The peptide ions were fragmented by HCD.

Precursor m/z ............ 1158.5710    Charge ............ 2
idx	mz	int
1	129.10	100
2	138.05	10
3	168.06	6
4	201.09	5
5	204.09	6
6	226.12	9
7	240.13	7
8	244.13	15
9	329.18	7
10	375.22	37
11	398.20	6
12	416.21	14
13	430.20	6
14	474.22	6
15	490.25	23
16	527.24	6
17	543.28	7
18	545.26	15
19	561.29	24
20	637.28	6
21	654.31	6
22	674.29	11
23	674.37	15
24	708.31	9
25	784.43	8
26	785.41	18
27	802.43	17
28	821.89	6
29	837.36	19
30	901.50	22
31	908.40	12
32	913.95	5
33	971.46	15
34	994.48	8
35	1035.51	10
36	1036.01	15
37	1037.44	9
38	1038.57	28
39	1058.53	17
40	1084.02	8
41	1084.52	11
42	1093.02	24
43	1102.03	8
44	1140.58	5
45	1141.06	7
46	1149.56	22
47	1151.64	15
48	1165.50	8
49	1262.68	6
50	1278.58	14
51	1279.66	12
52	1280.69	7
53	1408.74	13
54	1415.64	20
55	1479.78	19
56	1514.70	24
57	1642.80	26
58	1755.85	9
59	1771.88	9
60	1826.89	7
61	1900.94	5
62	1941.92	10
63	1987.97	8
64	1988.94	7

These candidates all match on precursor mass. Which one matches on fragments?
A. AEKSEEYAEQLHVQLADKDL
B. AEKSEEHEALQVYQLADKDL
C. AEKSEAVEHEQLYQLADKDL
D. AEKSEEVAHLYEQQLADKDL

Best fit: A

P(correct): 99%
Fragment assignments: 375.22 is y3, 1038.57 is y9, 1093.02 is b19^2+, 561.29 is y5, 1514.70 is b13, 490.25 is y4, 1149.56 is precursor-H2O^2+, 901.50 is y8, 1415.64 is b12, 1479.78 is y13, 837.36 is b7, 785.41 is y7-NH3, 802.43 is y7, 1058.53 is y18^2+, 1036.01 is b18^2+ iso1, 1151.64 is y10, 244.13 is int(DK), 545.26 is b5, 674.37 is y6, 971.46 is b17^2+, 1278.58 is b11, 416.21 is b4, 1408.74 is y12, 908.40 is b8, 674.29 is b6, 1084.52 is b19-NH3^2+, 1035.51 is b18^2+, 1941.92 is b17, 1755.85 is b15, 1771.88 is y15, 708.31 is b12^2+, 1037.44 is b9, 1165.50 is b10, 994.48 is y17^2+, 784.43 is y7-H2O, 1987.97 is y17, 1084.02 is b19-H2O^2+, 1826.89 is b16, 329.18 is b3, 543.28 is y5-H2O, 527.24 is b5-H2O, 821.89 is b14^2+, 398.20 is b4-H2O, 430.20 is int(ADKD), 1262.68 is y11-NH3, 474.22 is int(EKSE), 201.09 is b2, 913.95 is b16^2+, 1900.94 is y16